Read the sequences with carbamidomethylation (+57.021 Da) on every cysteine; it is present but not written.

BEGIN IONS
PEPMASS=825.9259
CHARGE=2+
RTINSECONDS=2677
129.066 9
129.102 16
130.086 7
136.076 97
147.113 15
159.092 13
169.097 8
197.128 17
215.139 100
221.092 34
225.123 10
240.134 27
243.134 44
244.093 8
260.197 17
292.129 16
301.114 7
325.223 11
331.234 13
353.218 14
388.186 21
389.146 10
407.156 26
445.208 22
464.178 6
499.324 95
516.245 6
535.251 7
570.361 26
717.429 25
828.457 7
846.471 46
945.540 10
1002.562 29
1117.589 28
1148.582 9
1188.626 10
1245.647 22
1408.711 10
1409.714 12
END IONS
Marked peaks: a2 215.14; Imm-Y 136.08; y5 499.32; y8 846.47; b2 243.13; int. YG 221.09; y10 1002.56; y11 1117.59; int. APA 240.13; y6 570.36; int. YGAD 407.16; y7 717.43; y13 1245.65; b4-H2O 445.21; b3-H2O 388.19; y2 260.20; y1-H2O 129.10; int. YGA 292.13; y1 147.11; int. PAAL 353.22; y3 331.23; y14 13C 1409.71; y12 1188.63; y14 1408.71; y9 945.54; b2-H2O 225.12; int. GA 129.07; int. AP 169.10; int. GAD 244.09; y1-NH3 130.09; y8-H2O 828.46; int. GADG 301.11; b5-H2O 516.25
Proposed peptide: EIYGADGVEFAPAALK [0.99]
Mods: none
Formula: C76H115N17O24
Calculated mass: 1649.8301 Da
Precursor mass error: +4.3 ppm
Explained intensity: 92%
Protein's organism: Tepidanaerobacter acetatoxydans
Neutral mass: 1649.837 Da

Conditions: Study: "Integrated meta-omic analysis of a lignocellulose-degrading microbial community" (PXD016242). The proteins were cleaved with trypsin. Instrument: Q Exactive, HCD.